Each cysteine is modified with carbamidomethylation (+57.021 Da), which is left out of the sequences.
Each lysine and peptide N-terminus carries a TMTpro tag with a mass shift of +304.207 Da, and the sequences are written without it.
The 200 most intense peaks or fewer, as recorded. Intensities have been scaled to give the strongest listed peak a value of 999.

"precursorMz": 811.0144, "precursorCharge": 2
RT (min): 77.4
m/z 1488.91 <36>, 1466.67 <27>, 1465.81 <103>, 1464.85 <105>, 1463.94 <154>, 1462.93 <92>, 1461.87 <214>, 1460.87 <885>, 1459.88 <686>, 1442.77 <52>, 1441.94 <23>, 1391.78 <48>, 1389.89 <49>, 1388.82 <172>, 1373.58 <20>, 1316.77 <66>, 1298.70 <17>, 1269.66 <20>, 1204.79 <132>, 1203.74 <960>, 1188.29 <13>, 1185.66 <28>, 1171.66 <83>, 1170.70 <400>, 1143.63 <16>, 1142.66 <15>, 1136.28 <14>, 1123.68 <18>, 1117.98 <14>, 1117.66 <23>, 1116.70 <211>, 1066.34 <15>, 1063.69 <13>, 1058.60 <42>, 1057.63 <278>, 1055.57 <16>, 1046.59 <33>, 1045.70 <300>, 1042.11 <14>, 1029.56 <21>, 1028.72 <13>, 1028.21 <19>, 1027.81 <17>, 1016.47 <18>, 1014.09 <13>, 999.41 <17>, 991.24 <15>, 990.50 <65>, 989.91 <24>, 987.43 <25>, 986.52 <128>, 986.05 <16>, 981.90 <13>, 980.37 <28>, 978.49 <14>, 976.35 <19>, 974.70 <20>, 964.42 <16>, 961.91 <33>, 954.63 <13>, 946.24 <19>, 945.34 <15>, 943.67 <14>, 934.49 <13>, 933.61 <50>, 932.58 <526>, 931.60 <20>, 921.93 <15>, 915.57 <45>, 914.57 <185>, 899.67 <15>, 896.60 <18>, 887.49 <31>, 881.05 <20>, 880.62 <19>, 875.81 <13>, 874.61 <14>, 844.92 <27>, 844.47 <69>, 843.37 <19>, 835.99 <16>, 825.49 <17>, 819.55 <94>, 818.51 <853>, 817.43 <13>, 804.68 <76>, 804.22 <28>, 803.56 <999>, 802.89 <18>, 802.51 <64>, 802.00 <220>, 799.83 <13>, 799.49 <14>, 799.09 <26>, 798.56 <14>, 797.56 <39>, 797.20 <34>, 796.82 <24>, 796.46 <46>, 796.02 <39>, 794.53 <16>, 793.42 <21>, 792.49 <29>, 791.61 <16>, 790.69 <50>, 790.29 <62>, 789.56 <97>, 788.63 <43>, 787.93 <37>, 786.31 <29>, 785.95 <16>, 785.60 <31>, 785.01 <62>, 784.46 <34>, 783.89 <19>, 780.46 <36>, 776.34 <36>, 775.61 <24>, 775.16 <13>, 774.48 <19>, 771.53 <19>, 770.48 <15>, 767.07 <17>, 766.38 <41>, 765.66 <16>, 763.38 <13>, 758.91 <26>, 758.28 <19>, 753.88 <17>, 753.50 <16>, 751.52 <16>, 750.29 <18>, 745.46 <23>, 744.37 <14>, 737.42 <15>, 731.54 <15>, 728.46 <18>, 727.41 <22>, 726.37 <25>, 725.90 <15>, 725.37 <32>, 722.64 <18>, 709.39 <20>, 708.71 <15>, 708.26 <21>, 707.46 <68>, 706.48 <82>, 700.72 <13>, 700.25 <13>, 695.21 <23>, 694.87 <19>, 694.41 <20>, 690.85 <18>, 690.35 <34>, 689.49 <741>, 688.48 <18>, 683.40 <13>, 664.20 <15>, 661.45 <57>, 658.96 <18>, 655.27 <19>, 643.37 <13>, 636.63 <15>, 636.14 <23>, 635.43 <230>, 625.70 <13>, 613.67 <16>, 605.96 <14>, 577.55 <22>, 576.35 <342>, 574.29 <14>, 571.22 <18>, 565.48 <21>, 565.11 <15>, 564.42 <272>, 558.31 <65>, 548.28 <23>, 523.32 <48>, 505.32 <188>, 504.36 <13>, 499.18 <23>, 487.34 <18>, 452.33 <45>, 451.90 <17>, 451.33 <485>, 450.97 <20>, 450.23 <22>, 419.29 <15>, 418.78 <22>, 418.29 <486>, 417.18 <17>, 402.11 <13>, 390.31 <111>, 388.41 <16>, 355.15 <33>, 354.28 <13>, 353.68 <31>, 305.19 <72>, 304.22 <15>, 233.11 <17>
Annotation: 451.33 y1 +K, 564.42 y2 +L, 635.43 y3 +A, 706.48 y4 +A, 803.56 y5 +P, 932.58 y6 +E, 1045.70 y7 +I, 523.32 y7++, 1116.70 y8 +A, 1203.74 y9 +S, 418.29 b1 +I, 505.32 b2 +S, 576.35 b3 +A, 689.49 b4 +I, 818.51 b5 +E, 986.52 b7 +PA, 1057.63 b8 +A, 1170.70 b9 +L, 914.57 y6-H2O, 1185.66 y9-H2O, 558.31 b3-H2O, 390.31 a1, 548.28 a3, 661.45 a4, 802.00 precursor-H2O++, 577.55 b3 13C, 690.35 b4 13C, 819.55 b5 13C, 933.61 y6 13C, 987.43 b7 13C, 1046.59 y7 13C, 1058.60 b8 13C, 1117.66 y8 13C, 1171.66 b9 13C, 1204.79 y9 13C
Peptide call: ISAIEPAALK (secure, 99%)
Mods: only the fixed ones
Molecular formula: C62[13C]14H131N13[15N]4O20
Error: +2.2 ppm
Bonds covered: 9 of 9
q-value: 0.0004
Measured neutral mass: 1620.014 Da
Stretches of unproven order: none

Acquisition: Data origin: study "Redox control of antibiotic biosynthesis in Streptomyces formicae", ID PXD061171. The sample comes from Streptomyces formicae. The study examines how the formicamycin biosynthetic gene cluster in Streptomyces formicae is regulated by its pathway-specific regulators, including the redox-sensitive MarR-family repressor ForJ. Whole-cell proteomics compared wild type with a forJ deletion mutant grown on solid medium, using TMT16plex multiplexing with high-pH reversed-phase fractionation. Sample conditions: material: whole-cell biomass; medium: SFM agar; time: 5 days growth. Digestion of the proteins employed trypsin. The measurements used Orbitrap Eclipse as the mass spectrometer and CID for fragmentation. Low-resolution MS/MS; allow 0.5 m/z on fragment masses.